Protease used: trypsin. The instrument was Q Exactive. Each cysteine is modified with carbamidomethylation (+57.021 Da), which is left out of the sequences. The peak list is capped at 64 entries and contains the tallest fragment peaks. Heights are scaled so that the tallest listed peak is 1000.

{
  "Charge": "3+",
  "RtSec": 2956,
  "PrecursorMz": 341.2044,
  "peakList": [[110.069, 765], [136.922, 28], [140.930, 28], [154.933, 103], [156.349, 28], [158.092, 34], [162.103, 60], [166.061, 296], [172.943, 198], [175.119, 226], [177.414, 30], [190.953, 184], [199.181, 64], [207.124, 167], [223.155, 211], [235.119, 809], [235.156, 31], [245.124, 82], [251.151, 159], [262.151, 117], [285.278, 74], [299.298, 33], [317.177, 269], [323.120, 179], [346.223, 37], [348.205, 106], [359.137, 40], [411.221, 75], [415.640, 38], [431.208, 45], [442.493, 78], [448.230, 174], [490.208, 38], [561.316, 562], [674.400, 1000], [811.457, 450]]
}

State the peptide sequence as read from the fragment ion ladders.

The precursor m/z of 341.2044 at charge 3+ translates to a neutral mass of 1020.591 Da.

y ions read from the C-terminal end; the starting point is water plus a proton (19.018):
y1 175.119: +156.101 = R
y2 262.151: +87.032 = S
y3 448.230: +186.079 = W
y4 561.316: +113.086 = L/I
y5 674.400: +113.084 = L/I
y6 811.457: +137.057 = H
Taking the last y ion from MH+ leaves 210.14 = a gap consistent with L/I + P

Partial sequence: [210.14 Da]HLLWSR. Read L as L or I.

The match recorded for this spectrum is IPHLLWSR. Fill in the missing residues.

210.14: IP, 210.137 by calculation
The whole peptide comes to 1020.587 Da, against 1020.591 measured.

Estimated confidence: secure, 99%
Peak annotations: 110.069 (imm(H)), 158.092 (y1-NH3), 175.119 (y1), 207.124 (internal-PH-CO), 223.155 (internal-HL-CO), 235.119 (internal-PH), 245.124 (y2-NH3), 251.151 (internal-HL), 262.151 (y2), 348.205 (b3), 431.208 (y3-NH3), 448.230 (y3), 561.316 (y4), 674.400 (y5), 811.457 (y6)